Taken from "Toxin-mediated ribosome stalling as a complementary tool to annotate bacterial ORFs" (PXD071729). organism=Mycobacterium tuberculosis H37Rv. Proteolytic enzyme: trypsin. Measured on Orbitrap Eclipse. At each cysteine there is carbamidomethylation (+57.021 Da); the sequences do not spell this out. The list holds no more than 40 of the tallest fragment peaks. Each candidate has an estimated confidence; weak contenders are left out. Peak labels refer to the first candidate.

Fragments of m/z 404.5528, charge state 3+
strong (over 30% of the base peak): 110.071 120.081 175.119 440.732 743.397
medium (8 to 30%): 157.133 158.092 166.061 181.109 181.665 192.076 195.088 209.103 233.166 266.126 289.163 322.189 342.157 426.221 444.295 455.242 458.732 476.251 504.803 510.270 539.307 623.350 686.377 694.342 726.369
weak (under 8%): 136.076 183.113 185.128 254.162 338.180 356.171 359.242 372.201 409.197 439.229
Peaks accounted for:
- 110.071: imm H
- 120.081: imm F
- 158.092: y1-NH3
- 175.119: y1
- 181.109: internal AH-CO
- 195.088: internal HG
- 209.103: internal AH
- 233.166: a2
- 266.126: internal AHG
- 289.163: y2
- 342.157: internal HGF
- 356.171: internal FAH
- 372.201: y6++
- 409.197: y3-NH3
- 426.221: y3
- 440.732: y7++
- 455.242: internal HGFL
- 476.251: y8++
- 510.270: b9-H2O++
- 539.307: y4
- 686.377: y5
- 726.369: y6-NH3
- 743.397: y6
Possible identities:
#1 IFAHGFLHNR [high, 99%]
PTMs: none | Molecular formula: C57H82N18O12 | Calculated monoisotopic mass: 1210.6360 Da | Share of listed intensity explained: 74% | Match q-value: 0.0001